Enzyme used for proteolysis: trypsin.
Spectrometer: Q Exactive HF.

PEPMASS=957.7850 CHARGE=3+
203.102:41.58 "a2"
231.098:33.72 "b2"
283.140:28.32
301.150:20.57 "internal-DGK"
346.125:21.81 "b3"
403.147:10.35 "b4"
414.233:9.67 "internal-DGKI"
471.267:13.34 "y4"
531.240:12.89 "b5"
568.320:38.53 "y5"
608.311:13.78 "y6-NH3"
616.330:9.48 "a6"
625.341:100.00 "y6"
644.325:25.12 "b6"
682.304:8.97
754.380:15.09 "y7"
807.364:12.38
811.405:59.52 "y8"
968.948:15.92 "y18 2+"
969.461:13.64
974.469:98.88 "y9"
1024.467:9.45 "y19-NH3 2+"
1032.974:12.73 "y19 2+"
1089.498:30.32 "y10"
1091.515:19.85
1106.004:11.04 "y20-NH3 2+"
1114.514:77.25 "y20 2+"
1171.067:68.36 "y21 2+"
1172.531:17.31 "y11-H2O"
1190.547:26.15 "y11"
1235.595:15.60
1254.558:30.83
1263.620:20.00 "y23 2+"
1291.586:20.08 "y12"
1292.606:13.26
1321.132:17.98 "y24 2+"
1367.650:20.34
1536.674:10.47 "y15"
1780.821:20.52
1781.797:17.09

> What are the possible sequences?
TEDGKIYQRPFGGMTTDYGEGPPAQR
Match confidence: 99%